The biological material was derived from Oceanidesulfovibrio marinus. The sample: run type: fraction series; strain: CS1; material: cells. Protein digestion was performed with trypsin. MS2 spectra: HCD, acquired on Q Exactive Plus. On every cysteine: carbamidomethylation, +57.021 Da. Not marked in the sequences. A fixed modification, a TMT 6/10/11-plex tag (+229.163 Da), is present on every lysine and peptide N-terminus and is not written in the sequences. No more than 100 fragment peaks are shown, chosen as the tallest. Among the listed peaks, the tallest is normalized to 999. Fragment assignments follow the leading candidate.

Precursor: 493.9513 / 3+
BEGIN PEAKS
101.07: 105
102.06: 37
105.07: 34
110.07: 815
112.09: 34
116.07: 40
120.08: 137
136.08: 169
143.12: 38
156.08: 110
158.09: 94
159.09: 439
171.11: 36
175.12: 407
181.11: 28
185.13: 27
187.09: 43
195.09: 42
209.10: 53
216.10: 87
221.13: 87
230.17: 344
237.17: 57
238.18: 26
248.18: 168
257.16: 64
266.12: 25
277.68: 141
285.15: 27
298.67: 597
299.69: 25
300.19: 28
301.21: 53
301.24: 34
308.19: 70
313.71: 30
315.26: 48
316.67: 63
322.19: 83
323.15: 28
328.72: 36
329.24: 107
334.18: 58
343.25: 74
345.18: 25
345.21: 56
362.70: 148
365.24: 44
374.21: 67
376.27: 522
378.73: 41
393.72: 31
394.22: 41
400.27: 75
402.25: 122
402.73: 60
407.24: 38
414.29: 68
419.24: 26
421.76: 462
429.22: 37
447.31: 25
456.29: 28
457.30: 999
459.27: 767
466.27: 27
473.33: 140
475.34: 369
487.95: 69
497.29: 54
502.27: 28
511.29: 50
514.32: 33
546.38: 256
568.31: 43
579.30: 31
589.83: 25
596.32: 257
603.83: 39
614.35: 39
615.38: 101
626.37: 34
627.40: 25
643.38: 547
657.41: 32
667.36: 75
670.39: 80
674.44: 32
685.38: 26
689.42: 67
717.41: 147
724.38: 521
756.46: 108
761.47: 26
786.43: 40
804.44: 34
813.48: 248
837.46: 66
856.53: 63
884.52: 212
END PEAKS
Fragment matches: {"y1 +R": 175.12, "y4 +GAV": 402.25, "y5 +G": 459.27, "y6 +H": 596.32, "y6^2": 298.67, "y7 +A": 667.36, "y7^2": 334.18, "y8 +G": 724.38, "y8^2": 362.70, "y9 +I": 837.46, "y9^2": 419.24, "b1 +V": 329.24, "b2 +Q": 457.30, "b3 +W": 643.38, "b4 +I": 756.46, "b5 +G": 813.48, "b6 +A": 884.52, "b7^2 +H": 511.29, "b9^2 +GG": 568.31, "b10^2 +A": 603.83, "y1-NH3": 158.09, "y2-NH3": 257.16, "y6-NH3": 579.30, "a1": 301.24, "a3": 615.38, "a6": 856.53, "precursor-H2O^3": 487.95, "internal IG-CO": 143.12, "internal IG": 171.11, "internal AH-CO": 181.11, "internal HG": 195.09, "internal AH": 209.10, "internal GAH": 266.12, "internal GGAV": 285.15, "internal GAHG": 323.15, "imm Q": 101.07, "imm H": 110.07, "imm R-NH3": 112.09, "imm W": 159.09, "intact tag": 230.17}
Possible peptides:
1) VQWIGAHGGAVR - 0.99
Chemical formula: C64[13C]4H107N20[15N]O16 | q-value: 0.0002 | Species: Oceanidesulfovibrio marinus | Residues whose order the peaks leave open: none
Looks chimeric with: AVGPYSQAVK, charge 3, m/z 493.30; its peaks: y1 376.27, b2 400.27, y2 475.34, y3 546.38, y4 674.44, b5 717.41, y5 761.47, b6 804.44